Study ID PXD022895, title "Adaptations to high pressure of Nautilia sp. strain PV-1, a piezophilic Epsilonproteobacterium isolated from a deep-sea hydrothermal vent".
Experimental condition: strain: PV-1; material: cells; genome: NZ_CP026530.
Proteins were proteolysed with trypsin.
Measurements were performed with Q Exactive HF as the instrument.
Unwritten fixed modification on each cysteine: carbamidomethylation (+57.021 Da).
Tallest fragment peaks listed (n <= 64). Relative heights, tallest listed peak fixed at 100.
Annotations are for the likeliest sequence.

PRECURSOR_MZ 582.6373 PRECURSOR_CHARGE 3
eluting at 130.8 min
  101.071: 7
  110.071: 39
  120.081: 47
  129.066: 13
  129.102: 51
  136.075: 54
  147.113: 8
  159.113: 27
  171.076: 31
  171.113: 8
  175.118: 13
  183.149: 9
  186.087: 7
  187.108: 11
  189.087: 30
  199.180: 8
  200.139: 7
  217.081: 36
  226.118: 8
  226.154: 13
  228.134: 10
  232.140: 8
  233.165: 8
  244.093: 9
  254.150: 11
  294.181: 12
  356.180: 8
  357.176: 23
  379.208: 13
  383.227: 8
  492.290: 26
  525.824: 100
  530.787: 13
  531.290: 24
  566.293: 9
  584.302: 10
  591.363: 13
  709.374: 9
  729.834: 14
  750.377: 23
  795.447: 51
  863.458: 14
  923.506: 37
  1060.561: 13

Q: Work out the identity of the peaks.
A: 175.118 = y1, 232.140 = y2, 379.208 = y3, 492.290 = y4, 591.363 = y5, 795.447 = y7, 923.506 = y8, 1060.561 = y9, 530.787 = y9++, 217.081 = b2, 189.087 = a2, 357.176 = internal-LNE, 101.071 = Imm-Q, 110.071 = Imm-H, 120.081 = Imm-F

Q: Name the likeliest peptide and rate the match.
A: TDLNELHQGFVLFGR
Probability: 99%
Other possibilities: none